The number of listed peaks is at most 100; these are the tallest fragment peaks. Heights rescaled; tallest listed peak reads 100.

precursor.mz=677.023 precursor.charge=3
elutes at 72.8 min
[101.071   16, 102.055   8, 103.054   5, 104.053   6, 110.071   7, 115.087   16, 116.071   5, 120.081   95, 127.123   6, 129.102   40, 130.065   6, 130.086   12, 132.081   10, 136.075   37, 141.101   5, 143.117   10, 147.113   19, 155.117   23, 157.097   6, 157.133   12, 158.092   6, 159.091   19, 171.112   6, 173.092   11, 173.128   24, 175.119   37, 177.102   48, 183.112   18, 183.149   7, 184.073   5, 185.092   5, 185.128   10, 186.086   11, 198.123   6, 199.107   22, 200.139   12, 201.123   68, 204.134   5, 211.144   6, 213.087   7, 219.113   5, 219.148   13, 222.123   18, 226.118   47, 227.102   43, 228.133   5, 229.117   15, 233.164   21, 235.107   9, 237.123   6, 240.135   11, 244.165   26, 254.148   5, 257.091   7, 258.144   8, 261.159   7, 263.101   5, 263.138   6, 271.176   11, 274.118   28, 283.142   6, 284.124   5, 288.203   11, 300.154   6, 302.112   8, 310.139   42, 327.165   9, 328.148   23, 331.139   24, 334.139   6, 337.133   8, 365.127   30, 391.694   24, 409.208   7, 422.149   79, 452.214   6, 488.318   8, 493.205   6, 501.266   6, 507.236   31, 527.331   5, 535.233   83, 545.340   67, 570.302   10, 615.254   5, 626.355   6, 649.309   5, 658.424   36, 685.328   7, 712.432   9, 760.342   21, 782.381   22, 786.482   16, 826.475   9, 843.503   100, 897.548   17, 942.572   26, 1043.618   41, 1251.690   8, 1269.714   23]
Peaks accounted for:
  175.119 y_1 +R
  288.203 y_2 +L
  488.318 y_4 +TV
  545.340 y_5 +G
  658.424 y_6 +L
  786.482 y_7 +Q
  843.503 y_8 +G
  942.572 y_9 +V
  1043.618 y_10 +T
  1269.714 y_12 +PE
  365.127 b_2 +[Carbamidomethyl]-FC[Carbamidomethyl]
  422.149 b_3 +G
  535.233 b_4 +L
  760.342 b_6 +PQ
  158.092 y_1-NH3
  271.176 y_2-NH3
  527.331 y_5-H2O
  826.475 y_8-NH3
  626.355 y_12-H2O++
  177.102 a_1
  337.133 a_2
  507.236 a_4
  129.102 internal VG-CO
  143.117 internal GL-CO
  157.097 internal VG
  171.112 internal GL
  173.128 internal TV-CO
  183.112 internal TV-H2O
  183.149 internal LP-CO
  186.086 internal GQ
  198.123 internal PQ-CO
  199.107 internal PE-CO
  201.123 internal TV
  211.144 internal LP
  226.118 internal PQ
  227.102 internal PE
  240.135 internal TVG-H2O
  258.144 internal TVG
  310.139 internal PET-H2O
  328.148 internal PET
  452.214 internal PQPE
  101.071 immonium Q
  102.055 immonium E
  120.081 immonium F
Interpretation: [Carbamidomethyl]-FC[Carbamidomethyl]GLPQPETVGQLGTVLR, 90%
Elemental formula: C89H145N25O27S
Monoisotopic mass: 2028.0462 Da
Bonds covered: 13 of 17
Source protein: Myeloperoxidase (MPO, P05164)
Taxon: Homo sapiens
Order not fixed by the main ion series: F1-C2, P5-Q6, P7-E8, T15-V16

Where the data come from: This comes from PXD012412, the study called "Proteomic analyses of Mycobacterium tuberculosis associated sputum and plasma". Organisms in this study: Mycobacterium tuberculosis and Homo sapiens. Conditions of this sample: extract: FASP tryptic digest. Protein cleavage by trypsin. The spectra come from Q Exactive, and fragmentation was by HCD.